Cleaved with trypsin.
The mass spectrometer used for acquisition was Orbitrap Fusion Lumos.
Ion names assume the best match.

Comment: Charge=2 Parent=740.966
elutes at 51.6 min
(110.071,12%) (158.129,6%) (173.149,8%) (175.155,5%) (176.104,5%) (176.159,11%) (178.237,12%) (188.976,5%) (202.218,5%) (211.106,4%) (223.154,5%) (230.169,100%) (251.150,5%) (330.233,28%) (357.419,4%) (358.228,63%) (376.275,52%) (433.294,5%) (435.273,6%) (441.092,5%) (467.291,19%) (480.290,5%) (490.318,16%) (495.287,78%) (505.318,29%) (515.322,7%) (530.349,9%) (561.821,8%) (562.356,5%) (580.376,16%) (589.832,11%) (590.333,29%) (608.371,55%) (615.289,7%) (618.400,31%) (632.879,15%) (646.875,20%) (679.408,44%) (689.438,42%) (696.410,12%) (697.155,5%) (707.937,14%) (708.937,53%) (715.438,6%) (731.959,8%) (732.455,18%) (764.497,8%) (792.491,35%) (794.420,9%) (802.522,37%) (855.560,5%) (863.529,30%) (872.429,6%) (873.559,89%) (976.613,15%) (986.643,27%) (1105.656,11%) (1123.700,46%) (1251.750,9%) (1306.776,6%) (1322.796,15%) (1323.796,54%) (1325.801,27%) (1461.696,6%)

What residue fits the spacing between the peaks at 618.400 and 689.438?
Between the peaks lies a gap of 71.038, matching alanine (A), for which the residue mass is 71.037.

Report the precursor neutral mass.
1479.917 Da, calculated as (m/z − 1.00728) × 2.

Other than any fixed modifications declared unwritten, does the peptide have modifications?
Yes; a TMT 6/10/11-plex tag on the N-terminus and a TMT 6/10/11-plex tag on K9.

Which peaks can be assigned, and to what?
110.07 (H immonium), 223.15 (int HI-CO), 230.17 (cleaved tag), 251.15 (int HI), 330.23 (a1), 358.23 (b1), 376.28 (y1), 435.27 (int HIAL), 467.29 (a2), 495.29 (b2), 505.32 (y2), 562.36 (y8 2+), 580.38 (a3), 608.37 (b3), 618.40 (y3), 679.41 (b4), 689.44 (y4), 731.96 (precursor-H2O 2+), 732.46 (precursor-NH3 2+), 764.50 (a5), 792.49 (b5), 802.52 (y5), 863.53 (b6), 873.56 (y6), 976.61 (b7), 986.64 (y7), 1105.66 (b8), 1123.70 (y8)

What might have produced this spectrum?
[TMT6plex]-QHIALALEK[TMT6plex]
Est. probability: 0.99